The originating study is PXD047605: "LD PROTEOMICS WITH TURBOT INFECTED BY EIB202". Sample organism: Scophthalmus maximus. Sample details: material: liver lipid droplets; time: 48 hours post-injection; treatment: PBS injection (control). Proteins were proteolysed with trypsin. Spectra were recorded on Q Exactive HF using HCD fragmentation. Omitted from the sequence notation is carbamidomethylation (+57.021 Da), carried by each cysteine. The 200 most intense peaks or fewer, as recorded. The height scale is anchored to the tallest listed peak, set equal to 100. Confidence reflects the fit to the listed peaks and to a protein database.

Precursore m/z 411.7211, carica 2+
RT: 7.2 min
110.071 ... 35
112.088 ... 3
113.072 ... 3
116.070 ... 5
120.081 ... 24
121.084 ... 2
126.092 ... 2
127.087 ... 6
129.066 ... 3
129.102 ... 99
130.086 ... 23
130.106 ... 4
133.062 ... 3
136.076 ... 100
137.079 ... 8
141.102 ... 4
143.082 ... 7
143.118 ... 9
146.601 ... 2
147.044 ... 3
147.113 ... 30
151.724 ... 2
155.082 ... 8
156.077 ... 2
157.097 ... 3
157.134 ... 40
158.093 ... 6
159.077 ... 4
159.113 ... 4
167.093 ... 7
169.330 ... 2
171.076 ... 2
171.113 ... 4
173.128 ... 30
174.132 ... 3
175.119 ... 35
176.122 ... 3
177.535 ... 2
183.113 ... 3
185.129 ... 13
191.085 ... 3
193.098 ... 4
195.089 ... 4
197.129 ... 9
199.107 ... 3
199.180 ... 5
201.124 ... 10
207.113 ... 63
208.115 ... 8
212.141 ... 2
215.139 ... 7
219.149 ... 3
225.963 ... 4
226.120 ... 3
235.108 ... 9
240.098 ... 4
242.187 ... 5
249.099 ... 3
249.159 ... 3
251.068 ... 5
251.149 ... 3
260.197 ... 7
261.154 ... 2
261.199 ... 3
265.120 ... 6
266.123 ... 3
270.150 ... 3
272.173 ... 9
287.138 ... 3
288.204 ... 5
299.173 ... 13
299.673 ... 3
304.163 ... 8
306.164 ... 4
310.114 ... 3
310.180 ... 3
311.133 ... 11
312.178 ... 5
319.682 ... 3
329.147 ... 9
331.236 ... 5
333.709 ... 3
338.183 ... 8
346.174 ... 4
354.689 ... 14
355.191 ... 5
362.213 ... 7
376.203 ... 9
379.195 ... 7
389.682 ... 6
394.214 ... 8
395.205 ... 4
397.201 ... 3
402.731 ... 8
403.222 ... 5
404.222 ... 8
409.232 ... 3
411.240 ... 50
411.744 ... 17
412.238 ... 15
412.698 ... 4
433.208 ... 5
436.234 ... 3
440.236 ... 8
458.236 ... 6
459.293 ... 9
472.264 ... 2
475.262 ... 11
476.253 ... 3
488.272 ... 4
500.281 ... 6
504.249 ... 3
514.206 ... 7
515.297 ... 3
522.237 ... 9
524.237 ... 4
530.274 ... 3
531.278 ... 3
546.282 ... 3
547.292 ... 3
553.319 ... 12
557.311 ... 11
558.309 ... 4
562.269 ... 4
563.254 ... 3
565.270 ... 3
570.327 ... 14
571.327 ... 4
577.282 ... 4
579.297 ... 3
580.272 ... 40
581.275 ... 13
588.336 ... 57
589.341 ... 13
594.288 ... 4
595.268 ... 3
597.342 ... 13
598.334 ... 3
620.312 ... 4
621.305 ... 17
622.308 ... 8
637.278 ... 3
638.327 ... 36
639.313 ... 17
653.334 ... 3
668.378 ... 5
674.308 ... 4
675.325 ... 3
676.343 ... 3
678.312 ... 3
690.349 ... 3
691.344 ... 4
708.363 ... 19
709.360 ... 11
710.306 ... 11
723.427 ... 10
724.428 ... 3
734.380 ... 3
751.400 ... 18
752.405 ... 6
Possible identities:
- AYEQALK 0.99
Mods: none
Formula: C37H59N9O12
Calculated mass: 821.4283 Da
Mass error: -0.8 ppm
Protein: Glycolipid transfer protein (LOC118285586, A0A2U9CF98)
Position in protein: 131-137
Taxon: Scophthalmus maximus
Assigned peaks:
mz,ion
129.10,y1-H2O
130.09,y1-NH3
130.11,y1-H2O isotope
136.08,Y immonium
137.08,Y immonium isotope
147.11,y1
207.11,a2
208.12,a2 isotope
235.11,b2
242.19,y2-H2O
260.20,y2
261.20,y2 isotope
311.13,int. EQA-H2O
329.15,int. EQA
331.24,y3
376.20,y6^2+
459.29,y4
570.33,y5-H2O
571.33,y5-H2O isotope
588.34,y5
589.34,y5 isotope
734.38,y6-NH3
751.40,y6
752.41,y6 isotope